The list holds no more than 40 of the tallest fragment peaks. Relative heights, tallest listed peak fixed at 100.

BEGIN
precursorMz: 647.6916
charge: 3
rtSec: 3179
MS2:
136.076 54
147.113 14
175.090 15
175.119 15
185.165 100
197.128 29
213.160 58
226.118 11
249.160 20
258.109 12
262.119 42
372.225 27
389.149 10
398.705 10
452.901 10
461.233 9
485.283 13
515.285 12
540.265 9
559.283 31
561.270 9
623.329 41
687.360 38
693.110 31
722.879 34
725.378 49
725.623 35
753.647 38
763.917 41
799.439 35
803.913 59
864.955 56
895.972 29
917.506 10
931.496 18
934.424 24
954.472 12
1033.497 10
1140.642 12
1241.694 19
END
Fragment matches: {"147.11": "y1", "372.23": "y3", "1140.64": "y10", "1241.69": "y11", "763.92": "y14(2+)", "799.44": "y15(2+)", "864.96": "y16(2+)", "213.16": "b2", "185.17": "a2", "258.11": "AGE internal", "389.15": "MAGE internal"}
Match: LVMAGEVTNSLGQRLPQK
Posterior probability: 0.90
Modified residues: none; Theoretical neutral mass: 1940.0513 Da; Explained intensity: 35%; Bonds covered: 7 of 17; Protein: DNA (cytosine-5)-methyltransferase 1 (Dnmt1, P13864); Protein's organism: Mus musculus; Residues whose order the peaks leave open: L1-V2, G5-V7, N9-L15, P16-Q17

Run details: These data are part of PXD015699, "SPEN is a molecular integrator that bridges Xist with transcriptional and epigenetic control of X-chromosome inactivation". Biological source: Mus musculus. Digestion enzyme: trypsin. The instrument in this experiment was Q Exactive HF-X; ions were fragmented by HCD.